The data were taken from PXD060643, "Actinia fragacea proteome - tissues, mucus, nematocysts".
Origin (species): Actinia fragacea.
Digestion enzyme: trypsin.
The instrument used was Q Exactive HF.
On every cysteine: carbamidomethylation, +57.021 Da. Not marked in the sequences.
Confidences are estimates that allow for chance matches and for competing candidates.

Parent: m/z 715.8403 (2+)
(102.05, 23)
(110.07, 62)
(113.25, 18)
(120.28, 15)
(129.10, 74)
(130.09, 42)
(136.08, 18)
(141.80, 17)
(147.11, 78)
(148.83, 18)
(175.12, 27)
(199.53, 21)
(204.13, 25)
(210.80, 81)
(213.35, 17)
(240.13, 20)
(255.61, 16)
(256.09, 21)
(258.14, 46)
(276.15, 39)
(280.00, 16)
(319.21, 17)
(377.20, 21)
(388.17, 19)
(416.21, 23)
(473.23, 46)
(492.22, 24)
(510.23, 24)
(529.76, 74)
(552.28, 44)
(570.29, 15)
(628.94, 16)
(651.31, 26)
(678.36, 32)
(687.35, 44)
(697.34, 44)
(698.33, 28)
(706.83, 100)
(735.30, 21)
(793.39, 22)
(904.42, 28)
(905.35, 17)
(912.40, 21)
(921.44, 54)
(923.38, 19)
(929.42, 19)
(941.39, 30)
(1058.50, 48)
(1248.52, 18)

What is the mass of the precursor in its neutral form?
Computed: 1429.666 Da. Method: (m/z − 1.00728) × 2.

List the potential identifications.
EGSVHQDTSLTEK
ID confidence: 99%
Lower-ranked matches: none

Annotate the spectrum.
{"706.83": "prec-H2O++", "147.11": "y1+", "529.76": "y9++", "129.10": "y1-H2O+", "110.07": "H immonium", "921.44": "y8+", "1058.50": "y9+", "258.14": "y2-H2O+", "130.09": "y1-NH3+", "276.15": "y2+", "678.36": "y6+", "941.39": "b9+", "904.42": "y8-NH3+", "492.22": "b5-H2O+", "510.23": "b5+", "102.05": "a1+", "793.39": "y7+", "377.20": "y3+", "256.09": "b3-H2O+", "735.30": "b7-H2O+", "923.38": "b9-H2O+"}